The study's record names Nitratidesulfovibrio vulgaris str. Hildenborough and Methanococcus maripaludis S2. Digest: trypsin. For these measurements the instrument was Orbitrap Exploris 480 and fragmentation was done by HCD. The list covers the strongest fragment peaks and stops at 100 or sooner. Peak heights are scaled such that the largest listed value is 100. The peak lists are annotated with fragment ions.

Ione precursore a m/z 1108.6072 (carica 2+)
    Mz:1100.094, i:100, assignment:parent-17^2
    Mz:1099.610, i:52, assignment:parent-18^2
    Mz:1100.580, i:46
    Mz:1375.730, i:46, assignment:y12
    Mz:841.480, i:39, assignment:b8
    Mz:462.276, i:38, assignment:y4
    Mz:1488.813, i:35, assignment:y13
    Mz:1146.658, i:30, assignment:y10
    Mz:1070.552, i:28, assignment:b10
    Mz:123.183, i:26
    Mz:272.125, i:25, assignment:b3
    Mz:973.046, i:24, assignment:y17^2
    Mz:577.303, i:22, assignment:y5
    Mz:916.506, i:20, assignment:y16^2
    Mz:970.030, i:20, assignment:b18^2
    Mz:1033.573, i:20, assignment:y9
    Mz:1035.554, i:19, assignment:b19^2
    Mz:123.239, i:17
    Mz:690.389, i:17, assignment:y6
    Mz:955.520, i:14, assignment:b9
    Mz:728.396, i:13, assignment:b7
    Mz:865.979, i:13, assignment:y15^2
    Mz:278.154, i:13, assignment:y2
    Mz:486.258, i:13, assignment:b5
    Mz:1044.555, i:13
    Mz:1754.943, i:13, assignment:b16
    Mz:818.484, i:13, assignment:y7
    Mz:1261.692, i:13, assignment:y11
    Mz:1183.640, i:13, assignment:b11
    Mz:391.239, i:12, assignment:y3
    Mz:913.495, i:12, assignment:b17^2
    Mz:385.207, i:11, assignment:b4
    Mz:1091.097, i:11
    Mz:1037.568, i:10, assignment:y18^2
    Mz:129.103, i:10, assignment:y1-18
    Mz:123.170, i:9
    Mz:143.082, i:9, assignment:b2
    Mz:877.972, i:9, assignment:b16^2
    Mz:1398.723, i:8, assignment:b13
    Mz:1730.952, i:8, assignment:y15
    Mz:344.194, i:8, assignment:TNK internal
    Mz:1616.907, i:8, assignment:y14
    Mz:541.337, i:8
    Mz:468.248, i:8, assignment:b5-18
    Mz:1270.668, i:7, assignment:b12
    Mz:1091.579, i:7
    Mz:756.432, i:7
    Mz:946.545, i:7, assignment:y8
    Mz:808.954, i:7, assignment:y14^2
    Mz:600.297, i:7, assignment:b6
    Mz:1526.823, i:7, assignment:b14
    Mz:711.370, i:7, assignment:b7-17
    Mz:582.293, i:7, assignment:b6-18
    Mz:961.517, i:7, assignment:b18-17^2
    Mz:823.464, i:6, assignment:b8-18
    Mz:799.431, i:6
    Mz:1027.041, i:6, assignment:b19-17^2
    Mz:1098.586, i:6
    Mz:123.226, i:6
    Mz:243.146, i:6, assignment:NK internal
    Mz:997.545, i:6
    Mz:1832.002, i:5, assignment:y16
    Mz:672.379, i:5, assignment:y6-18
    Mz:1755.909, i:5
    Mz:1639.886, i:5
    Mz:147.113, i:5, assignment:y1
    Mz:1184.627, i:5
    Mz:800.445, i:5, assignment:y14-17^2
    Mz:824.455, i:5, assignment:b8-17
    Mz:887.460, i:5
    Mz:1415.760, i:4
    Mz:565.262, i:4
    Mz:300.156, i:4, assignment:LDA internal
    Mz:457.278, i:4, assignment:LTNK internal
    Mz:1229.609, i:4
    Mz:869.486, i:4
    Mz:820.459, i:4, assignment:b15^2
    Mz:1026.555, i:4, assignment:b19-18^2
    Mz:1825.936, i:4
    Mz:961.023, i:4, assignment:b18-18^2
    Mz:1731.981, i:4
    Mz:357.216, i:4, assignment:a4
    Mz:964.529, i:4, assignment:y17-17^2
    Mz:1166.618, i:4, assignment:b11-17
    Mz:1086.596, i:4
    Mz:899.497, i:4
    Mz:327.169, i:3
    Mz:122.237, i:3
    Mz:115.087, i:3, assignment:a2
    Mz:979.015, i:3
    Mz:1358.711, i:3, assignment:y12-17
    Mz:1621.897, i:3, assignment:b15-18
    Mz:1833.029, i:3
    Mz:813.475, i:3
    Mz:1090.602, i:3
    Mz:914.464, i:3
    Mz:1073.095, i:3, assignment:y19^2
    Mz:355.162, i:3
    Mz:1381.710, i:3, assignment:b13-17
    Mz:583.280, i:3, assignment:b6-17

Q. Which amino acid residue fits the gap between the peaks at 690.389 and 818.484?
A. Subtraction gives 128.095, which matches the residue mass of lysine (K) (128.095).

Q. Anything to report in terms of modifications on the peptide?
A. The answer is no.

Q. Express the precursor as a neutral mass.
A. 2215.200 Da, from (m/z − 1.00728) × 2.

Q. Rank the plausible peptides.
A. AAELTNKINDLSQKLDALMK [secure, 99%]

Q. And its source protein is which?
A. Flagella accessory protein D (flaD, Q6LWN9, Methanococcus maripaludis), residues 76 to 95.